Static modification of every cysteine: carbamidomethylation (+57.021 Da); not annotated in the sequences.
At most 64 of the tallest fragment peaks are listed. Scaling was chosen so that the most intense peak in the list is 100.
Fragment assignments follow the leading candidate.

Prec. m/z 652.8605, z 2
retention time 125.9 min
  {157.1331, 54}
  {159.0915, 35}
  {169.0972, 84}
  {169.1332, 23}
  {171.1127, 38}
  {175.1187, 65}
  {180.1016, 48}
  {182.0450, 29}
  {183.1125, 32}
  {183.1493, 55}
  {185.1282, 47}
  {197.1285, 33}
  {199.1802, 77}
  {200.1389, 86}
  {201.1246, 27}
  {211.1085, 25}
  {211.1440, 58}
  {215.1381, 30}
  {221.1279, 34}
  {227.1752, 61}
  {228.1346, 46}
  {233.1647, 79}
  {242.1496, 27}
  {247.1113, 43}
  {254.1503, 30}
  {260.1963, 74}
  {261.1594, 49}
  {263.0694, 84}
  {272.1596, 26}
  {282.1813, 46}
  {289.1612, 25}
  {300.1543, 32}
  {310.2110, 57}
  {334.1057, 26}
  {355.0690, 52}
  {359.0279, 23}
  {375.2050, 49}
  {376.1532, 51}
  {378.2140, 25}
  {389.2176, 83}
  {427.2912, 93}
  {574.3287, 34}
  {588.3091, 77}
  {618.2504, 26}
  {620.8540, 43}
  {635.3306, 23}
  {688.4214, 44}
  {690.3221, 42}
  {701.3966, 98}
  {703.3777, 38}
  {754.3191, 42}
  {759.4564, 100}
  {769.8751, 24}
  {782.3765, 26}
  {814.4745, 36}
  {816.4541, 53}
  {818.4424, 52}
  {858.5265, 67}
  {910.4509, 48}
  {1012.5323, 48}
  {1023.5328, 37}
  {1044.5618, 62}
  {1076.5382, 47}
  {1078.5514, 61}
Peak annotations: y7 at 759.4564, y2 at 260.1963, y8 at 858.5265, a2 at 157.1331, b2 at 185.1282, y6 at 688.4214, b3 at 300.1543, a3 at 272.1596
Sequence: LADM(+15.99)VASILDIK
Estimated confidence: probable, 90%
PTMs: oxidation on M4
Elemental formula: C57H101N13O19S
Theoretical neutral mass: 1303.7057 Da
Precursor error: +0.5 ppm
Bond coverage: 6 of 11
Neutral mass: 1303.706 Da
Residues whose order the peaks leave open: L1-A2, S7-D10, I11-K12

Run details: The sample comes from Aquifex aeolicus. The digest was prepared with trypsin. Data were collected with HCD fragmentation on Q Exactive.